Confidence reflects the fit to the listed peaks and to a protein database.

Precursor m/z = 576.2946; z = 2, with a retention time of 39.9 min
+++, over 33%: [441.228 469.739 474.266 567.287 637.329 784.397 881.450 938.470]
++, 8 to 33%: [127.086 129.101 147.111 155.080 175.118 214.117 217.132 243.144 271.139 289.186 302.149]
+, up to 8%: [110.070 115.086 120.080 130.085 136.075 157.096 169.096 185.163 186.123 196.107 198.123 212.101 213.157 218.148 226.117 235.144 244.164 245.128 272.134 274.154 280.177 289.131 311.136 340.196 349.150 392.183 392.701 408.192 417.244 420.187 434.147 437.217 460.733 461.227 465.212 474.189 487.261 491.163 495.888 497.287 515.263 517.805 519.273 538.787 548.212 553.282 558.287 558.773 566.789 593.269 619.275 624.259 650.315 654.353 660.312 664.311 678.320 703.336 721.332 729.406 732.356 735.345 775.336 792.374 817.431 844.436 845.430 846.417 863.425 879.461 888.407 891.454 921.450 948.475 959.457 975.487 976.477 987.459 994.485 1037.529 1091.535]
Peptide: GGVGPFYGQAAK
P(correct): 99%
Modified residues: none
Chemical formula: C53H78N14O15
Matched intensity: 82%
Bonds covered: 10 of 11
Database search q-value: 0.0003
Order not fixed by the main ion series: none
Marked peaks: 147.111 [y1], 218.148 [y2], 289.186 [y3], 417.244 [y4], 474.266 [y5], 637.329 [y6], 784.397 [y7], 392.701 [y7^2], 881.450 [y8], 441.228 [y8^2], 938.470 [y9], 469.739 [y9^2], 1037.529 [y10], 519.273 [y10^2], 214.117 [b3], 271.139 [b4], 515.263 [b6], 678.320 [b7], 735.345 [b8], 129.101 [y1-H2O], 130.085 [y1-NH3], 921.450 [y9-NH3], 461.227 [y9-NH3^2], 196.107 [b3-H2O], 660.312 [b7-H2O], 987.459 [b11-H2O], 186.123 [a3], 243.144 [a4], 487.261 [a6], 567.287 [precursor-H2O^2], 127.086 [GP-CO internal], 155.080 [GP internal], 157.096 [GV internal], 217.132 [PF-CO internal], 245.128 [PF internal], 302.149 [GPF internal], 311.136 [FY internal], 349.150 [YGQ internal], 408.192 [PFY internal], 420.187 [YGQA internal], 465.212 [GPFY internal], 593.269 [PFYGQ internal], 664.311 [PFYGQA internal], 120.080 [imm F], 136.075 [imm Y]

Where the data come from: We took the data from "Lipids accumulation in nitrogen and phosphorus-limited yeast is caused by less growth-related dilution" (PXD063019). Organisms in this study: Yarrowia lipolytica and Rhodotorula toruloides. Proteolysis: trypsin. Fragmented using HCD.